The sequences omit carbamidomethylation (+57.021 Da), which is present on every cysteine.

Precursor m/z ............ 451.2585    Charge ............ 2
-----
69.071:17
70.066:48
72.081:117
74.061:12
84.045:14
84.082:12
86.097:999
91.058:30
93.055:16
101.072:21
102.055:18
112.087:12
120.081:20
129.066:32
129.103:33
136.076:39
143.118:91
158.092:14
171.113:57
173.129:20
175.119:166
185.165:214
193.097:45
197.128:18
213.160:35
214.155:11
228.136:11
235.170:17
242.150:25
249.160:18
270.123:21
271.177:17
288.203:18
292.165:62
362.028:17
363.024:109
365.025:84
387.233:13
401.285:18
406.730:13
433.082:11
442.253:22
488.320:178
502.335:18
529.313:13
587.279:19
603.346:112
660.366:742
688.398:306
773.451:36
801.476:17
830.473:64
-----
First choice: AGIGDSLIR 99%
Elemental formula: C38H68N12O13 | Theoretical neutral mass: 900.5029 Da | Share of listed intensity explained: 65% | Bond coverage: 8 of 8 | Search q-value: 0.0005 | Source protein: O-succinylhomoserine sulfhydrylase (metZ, P55218) | Neutral mass: 900.502 Da | Stretches of unproven order: none
Annotated peaks:
m/z 86.097: imm(L/I)
m/z 660.366: y6
m/z 488.320: y4
m/z 175.119: y1
m/z 603.346: y5
m/z 143.118: GI-CO internal
m/z 830.473: y8
m/z 171.113: GI internal
m/z 773.451: y7
m/z 129.066: b2
m/z 242.150: b3
m/z 442.253: prec-H2O^2
m/z 101.072: a2
m/z 401.285: y3
m/z 288.203: y2
m/z 271.177: y2-NH3
m/z 158.092: y1-NH3
m/z 387.233: y7^2
m/z 112.087: imm(R-NH3)
m/z 228.136: GIG internal
m/z 214.155: a3

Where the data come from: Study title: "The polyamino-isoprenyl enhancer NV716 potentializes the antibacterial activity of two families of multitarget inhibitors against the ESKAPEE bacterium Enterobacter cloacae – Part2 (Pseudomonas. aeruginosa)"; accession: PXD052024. The sample originates from Pseudomonas aeruginosa BWHPSA046. Sample conditions: strain: PAO1; material: total cell lysate; extract: streptavidin enrichment of desthiobiotin-clicked proteins. Enzymatic digestion was performed using trypsin. Acquisition instrument: Q Exactive Plus. Charge deconvolution was applied to those fragments whose charge was readable.